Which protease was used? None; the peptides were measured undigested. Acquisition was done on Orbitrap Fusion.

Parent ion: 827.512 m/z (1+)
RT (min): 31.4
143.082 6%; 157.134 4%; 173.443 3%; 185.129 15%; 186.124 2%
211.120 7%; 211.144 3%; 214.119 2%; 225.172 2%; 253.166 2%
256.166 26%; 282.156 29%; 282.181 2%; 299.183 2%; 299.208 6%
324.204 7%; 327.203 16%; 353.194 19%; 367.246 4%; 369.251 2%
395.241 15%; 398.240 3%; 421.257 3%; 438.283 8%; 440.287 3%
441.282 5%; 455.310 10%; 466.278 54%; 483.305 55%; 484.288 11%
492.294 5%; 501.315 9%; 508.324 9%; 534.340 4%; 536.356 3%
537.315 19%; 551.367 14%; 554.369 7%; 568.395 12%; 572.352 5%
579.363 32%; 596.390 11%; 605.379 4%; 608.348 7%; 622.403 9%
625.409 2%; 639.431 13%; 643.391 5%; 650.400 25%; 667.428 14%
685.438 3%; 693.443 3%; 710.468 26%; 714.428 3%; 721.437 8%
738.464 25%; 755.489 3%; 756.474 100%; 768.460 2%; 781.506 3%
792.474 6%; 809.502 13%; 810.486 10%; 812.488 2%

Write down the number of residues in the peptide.
9 amino acid residues.

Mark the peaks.
143.08 is y2-H2O, 157.13 is a2, 185.13 is b2, 214.12 is y3-H2O, 256.17 is b3, 299.18 is internal-AAR, 299.21 is a4, 327.20 is b4, 455.31 is a5, 466.28 is b5-NH3, 483.31 is b5, 484.29 is y5-NH3, 501.32 is y5, 568.40 is a6, 572.35 is y6, 579.36 is b6-NH3, 596.39 is b6, 639.43 is a7, 643.39 is y7, 650.40 is b7-NH3, 667.43 is b7, 710.47 is a8, 714.43 is y8, 721.44 is b8-NH3, 738.46 is b8, 809.50 is precursor-H2O, 810.49 is precursor-NH3

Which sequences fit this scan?
LAAARLAAA (firm)

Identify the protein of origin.
Protein disulfide-isomerase A3 (PDIA3, P30101), residues 16 to 24.

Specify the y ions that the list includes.
y5, y6, y7 and y8.

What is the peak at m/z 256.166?
m/z: 256.166 | Ion: b3 | Description: the first 3 residues (LAA), charge 1+

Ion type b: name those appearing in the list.
b2, b3, b4, b5, b6, b7 and b8.